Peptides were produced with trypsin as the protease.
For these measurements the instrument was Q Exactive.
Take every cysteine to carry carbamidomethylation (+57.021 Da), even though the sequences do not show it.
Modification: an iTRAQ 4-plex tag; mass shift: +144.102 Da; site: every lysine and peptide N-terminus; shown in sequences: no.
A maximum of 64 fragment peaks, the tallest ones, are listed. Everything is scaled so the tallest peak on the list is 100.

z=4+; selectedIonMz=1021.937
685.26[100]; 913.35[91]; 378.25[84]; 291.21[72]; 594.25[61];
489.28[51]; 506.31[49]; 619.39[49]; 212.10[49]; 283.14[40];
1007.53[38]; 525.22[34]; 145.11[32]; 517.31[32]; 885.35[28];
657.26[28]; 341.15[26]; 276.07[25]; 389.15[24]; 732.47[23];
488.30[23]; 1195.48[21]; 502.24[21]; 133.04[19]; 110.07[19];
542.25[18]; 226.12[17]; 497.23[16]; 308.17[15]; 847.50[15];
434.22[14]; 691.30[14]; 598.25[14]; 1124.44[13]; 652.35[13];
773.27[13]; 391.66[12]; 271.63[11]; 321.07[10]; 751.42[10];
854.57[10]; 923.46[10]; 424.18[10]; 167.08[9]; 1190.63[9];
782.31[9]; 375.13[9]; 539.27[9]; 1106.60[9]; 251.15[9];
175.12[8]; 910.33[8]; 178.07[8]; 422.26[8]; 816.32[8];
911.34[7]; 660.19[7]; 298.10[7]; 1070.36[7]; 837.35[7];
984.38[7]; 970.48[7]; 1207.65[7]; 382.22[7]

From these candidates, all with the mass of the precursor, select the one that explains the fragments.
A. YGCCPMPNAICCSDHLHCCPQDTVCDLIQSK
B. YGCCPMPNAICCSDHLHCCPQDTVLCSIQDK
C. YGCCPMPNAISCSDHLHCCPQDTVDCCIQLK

A - YGCCPMPNAICCSDHLHCCPQDTVCDLIQSK.

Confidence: 99%
Peak labels:
| m/z | ion |
|---|---|
| 110.07 | immonium H |
| 133.04 | immonium C(cam) |
| 145.11 | cleaved tag |
| 212.10 | internal-PN |
| 226.12 | internal-PQ |
| 251.15 | internal-HL |
| 276.07 | internal-CD |
| 283.14 | internal-PNA |
| 291.21 | y1 |
| 298.10 | internal-HC |
| 308.17 | b1 |
| 321.07 | internal-CC |
| 341.15 | internal-PQD |
| 375.13 | internal-VCD |
| 378.25 | y2 |
| 389.15 | internal-CDL |
| 488.30 | y3-H2O |
| 489.28 | y3-NH3 |
| 497.23 | a3 |
| 502.24 | internal-CDLI |
| 506.31 | y3 |
| 525.22 | b3 |
| 619.39 | y4 |
| 657.26 | a4 |
| 685.26 | b4 |
| 732.47 | y5 |
| 782.31 | b5 |
| 847.50 | y6 |
| 885.35 | a6 |
| 913.35 | b6 |
| 984.38 | b15++ |
| 1007.53 | y7 |
| 1106.60 | y8 |
| 1124.44 | b8 |
| 1195.48 | b9 |
| 1207.65 | y9 |